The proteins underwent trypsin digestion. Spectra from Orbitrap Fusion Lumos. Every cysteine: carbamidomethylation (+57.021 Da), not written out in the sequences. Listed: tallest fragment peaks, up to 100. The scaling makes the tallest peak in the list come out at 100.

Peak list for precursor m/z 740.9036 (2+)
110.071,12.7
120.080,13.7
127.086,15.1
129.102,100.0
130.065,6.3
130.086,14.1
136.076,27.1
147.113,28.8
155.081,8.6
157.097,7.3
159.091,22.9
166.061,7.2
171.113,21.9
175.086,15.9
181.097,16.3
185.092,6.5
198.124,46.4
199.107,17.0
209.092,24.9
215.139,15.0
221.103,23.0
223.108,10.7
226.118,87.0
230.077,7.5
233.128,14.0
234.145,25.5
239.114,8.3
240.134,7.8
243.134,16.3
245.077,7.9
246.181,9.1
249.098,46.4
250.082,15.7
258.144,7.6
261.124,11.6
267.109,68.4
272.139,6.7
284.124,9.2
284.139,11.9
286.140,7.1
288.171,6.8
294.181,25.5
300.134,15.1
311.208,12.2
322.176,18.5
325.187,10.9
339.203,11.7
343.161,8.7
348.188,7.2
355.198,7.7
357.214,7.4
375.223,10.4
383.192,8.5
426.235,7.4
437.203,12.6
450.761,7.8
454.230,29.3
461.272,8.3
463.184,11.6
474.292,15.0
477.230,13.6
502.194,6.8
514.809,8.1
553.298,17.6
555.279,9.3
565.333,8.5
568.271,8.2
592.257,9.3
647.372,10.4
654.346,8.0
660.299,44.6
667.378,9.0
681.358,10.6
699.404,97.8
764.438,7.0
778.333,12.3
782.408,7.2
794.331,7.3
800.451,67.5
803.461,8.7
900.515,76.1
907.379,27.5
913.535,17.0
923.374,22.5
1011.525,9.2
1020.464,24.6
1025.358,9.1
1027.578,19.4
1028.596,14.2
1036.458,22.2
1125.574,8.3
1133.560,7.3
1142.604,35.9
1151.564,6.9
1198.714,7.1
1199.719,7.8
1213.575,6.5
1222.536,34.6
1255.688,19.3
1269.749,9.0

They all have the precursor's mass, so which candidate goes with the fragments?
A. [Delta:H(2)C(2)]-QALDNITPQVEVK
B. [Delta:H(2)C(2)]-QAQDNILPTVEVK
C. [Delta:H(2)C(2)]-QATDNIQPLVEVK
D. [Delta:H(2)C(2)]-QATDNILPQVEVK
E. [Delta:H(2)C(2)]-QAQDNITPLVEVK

Option A. b and y ion matches: 17 for A, 7 for B, 7 for C, 9 for D and 7 for E.

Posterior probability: 90%
Identified fragments:
m/z 129.102: y1-H2O
m/z 699.404: y6
m/z 226.118: b2
m/z 800.451: y7
m/z 198.124: a2
m/z 1142.604: y10
m/z 454.230: b4
m/z 147.113: y1
m/z 209.092: b2-NH3
m/z 1027.578: y9
m/z 1255.688: y11
m/z 322.176: b3-NH3
m/z 553.298: internal PQVEV
m/z 913.535: y8
m/z 127.086: a1
m/z 474.292: y4
m/z 130.086: y1-NH3
m/z 437.203: b4-NH3
m/z 311.208: a3
m/z 339.203: b3
m/z 325.187: internal PQV
m/z 681.358: b6
m/z 375.223: y3
m/z 246.181: y2
m/z 343.161: internal LDN
m/z 155.081: b1
m/z 1125.574: y10-NH3
m/z 568.271: b5
m/z 357.214: y3-H2O
m/z 426.235: a4
m/z 782.408: b7